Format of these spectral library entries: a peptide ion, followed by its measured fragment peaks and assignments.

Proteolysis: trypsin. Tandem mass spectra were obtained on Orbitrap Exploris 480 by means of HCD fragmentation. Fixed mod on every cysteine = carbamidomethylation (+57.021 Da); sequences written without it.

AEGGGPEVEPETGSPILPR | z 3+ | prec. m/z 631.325
101.071 244
102.055 466 Imm-E
104.053 430
110.071 192
120.081 397
129.102 292
136.076 621
147.113 210
159.112 152
169.133 247
171.112 150
173.092 347 a2
175.119 309 y1
185.165 202
197.128 171
199.108 230
201.086 244 b2
205.100 222
217.137 546
227.102 392
229.096 240
233.131 694
261.126 389
272.171 309 y2
289.161 164
298.200 434 y5++
312.155 184
328.166 192
343.207 211
376.153 281
385.255 259 y3
524.794 177 y10-H2O++
533.797 301 y10++
534.306 155
545.252 168
555.290 196
594.787 223
595.392 999 y5
598.245 194 b7
637.327 204
644.321 188
659.410 152
682.428 187 y6
697.314 292 b8
739.446 478 y7
746.444 271
758.367 363
758.867 373
766.361 154
766.865 269
774.389 186
806.410 151
826.358 375 b9
840.494 428 y8
902.479 186
903.438 178
1030.542 201
1032.465 217
1048.578 230 y10-H2O
1049.526 225
1066.587 432 y10
1089.494 687
1188.563 491
1287.632 198
Conf.: strong, 90%

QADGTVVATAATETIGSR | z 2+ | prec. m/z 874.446
101.071 39 a1
155.082 49
171.149 51 int(VV-CO)
172.108 95 a2
175.119 37 y1
183.076 27 b2-NH3
199.143 36 int(VV)
200.103 103 b2
297.118 42 b3-H2O
298.104 42 b3-NH3
315.130 67 b3
319.172 90 y3
327.129 32
354.137 31 b4-H2O
355.122 28 b4-NH3
372.151 37 b4
426.197 69
428.175 39
432.255 27 y4
437.175 35
438.161 255
444.207 36
455.187 100 b5-H2O
456.172 153 b5-NH3
473.198 106 b5
483.216 29
509.234 68
510.230 28
526.266 45
527.253 58
533.305 73 y5
536.243 34
537.229 242
543.275 35
544.277 47
554.256 184 b6-H2O
555.243 138 b6-NH3
572.266 121 b6
653.326 89 b7-H2O
654.313 108 b7-NH3
662.345 71 y6
671.333 69 b7
696.351 30
724.364 56 b8-H2O
725.352 42 b8-NH3
742.369 35 b8
763.392 159 y7
834.431 277 y8
856.436 62
857.415 33
865.438 277 prec-H2O++
896.447 31 b10-H2O
905.469 334 y9
1006.514 583 y10
1059.541 49 y11-H2O
1070.546 31
1077.552 999 y11
1158.601 43 y12-H2O
1175.575 66
1176.620 894 y12
1275.687 328 y13
1376.730 69 y14
1433.759 81 y15
1548.787 123 y16
Conf.: very strong, 99%

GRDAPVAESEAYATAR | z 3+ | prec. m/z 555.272
101.071 216
102.055 615 Imm-E
110.071 148
129.102 220
136.076 382 Imm-Y
147.113 154
155.081 317
159.091 167
171.076 118
171.149 187
175.119 311 y1
189.087 118 int(ES-CO)
199.071 181 int(ES-H2O)
200.103 157
201.086 194 int(AE)
207.112 148
217.082 226 int(ES)
219.149 122
249.127 279 b5++
334.180 140 b7++
347.203 258 y3
366.169 441
383.704 132
398.700 180 b8++
400.193 137 b4
411.243 131
412.213 541
418.240 566 y4
433.213 135 b9-H2O++
447.751 210
461.748 206
502.774 343
503.269 489
506.218 284
521.260 155
537.778 254
546.782 220
568.319 172 a6
576.273 179
577.276 231
581.303 999 y5
596.315 654 b6
634.366 156
639.355 122 a7
652.341 989 y6
667.352 704 b7
675.343 139
676.344 281
731.332 732
766.398 164
781.381 393 y7
796.393 462 b8
823.415 123
850.460 200
860.497 176
863.426 252
865.416 207 b9-H2O
868.414 506 y8
883.429 144 b9
910.390 185
932.508 154
997.453 167 y9
1012.465 170 b10
1083.499 120 b11
Conf.: very strong, 99%

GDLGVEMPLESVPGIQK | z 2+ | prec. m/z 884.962
129.102 39 y1-H2O
147.113 25 y1
157.097 47 int(GV)
229.118 30 int(DL)
257.159 22 y2-H2O
258.144 48 a3
270.180 24 int(LGV)
275.170 57 y2
286.139 106 b3
315.167 29 a4
325.150 42 b4-H2O
329.144 35
340.186 78 int(PLE)
343.161 183 b4
381.174 21
396.224 55 int(PGIQ)
397.211 30
399.223 43 int(LGVE)
414.234 160 a5
417.181 20 int(GVEM)
424.219 29 b5-H2O
442.229 160 b5
445.278 22 y4
454.192 28
472.205 30
480.244 40
508.279 31
524.321 25
526.284 28 int(PLESV)
530.263 24
534.306 53 y10++
542.328 853 y5
543.342 134
553.262 40 b6-H2O
571.273 172 b6
573.271 22
585.229 32
599.828 21 y11++
603.243 35
609.286 47
626.313 39
628.332 23
641.397 56 y6
657.298 22
674.313 49 a7
684.300 57 b7-H2O
695.381 30
702.312 152 b7
725.433 23
728.429 111 y7
766.416 21
793.443 27
857.471 75 y8
921.511 21
970.555 45 y9
1049.589 23 y10-H2O
1067.608 999 y10
1198.648 278 y11
1209.586 24 b12-H2O
1309.678 39 y12-H2O
1327.690 331 y12
1329.676 24
1426.759 26 y13
1483.777 37 y14
Conf.: very strong, 99%